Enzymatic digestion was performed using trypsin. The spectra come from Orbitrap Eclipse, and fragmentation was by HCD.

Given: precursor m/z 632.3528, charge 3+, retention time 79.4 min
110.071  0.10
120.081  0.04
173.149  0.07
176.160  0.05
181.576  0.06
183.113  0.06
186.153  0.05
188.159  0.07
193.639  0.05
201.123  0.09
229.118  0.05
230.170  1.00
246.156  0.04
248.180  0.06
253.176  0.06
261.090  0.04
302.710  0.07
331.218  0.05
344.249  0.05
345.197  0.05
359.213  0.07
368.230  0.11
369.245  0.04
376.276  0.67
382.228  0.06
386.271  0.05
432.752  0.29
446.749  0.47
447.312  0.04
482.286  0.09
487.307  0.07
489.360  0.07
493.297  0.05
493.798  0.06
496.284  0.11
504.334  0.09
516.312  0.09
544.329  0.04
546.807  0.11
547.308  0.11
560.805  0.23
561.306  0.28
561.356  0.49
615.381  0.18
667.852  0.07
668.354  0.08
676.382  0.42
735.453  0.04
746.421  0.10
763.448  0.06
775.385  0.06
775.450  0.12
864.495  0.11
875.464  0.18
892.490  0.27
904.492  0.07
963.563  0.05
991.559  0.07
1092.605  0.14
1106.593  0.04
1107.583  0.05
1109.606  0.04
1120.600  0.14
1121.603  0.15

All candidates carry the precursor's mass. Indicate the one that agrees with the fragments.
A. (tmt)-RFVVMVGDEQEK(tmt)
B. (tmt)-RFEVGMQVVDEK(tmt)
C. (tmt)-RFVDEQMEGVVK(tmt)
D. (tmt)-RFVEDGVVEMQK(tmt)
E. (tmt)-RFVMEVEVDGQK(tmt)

E: (tmt)-RFVMEVEVDGQK(tmt). In terms of matched b and y ions, the counts are 3 for A, 3 for B, 3 for C, 4 for D and 17 for E.

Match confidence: firm, 99%
Interpreted peaks: y1 (376.276), y2 (504.334), y3 (561.356), y4 (676.382), y5 (775.450), y6 (904.492), b1 (386.271), b1 2+ (193.639), b4 (763.448), b4 2+ (382.228), b5 (892.490), b5 2+ (446.749), b6 (991.559), b6 2+ (496.284), b7 (1120.600), b7 2+ (560.805), b9 2+ (667.852), y2-NH3 (487.307), y3-NH3 (544.329), b2-NH3 (516.312), b3-NH3 (615.381), b4-NH3 (746.421), b5-NH3 (875.464), a4 (735.453), a5 (864.495), a6 (963.563), a7 (1092.605), internal-EV-CO (201.123), internal-EV (229.118), internal-ME (261.090), imm F (120.081), intact tag (230.170), b7 2+ iso1 (561.306), b9 2+ iso1 (668.354), b7 iso1 (1121.603)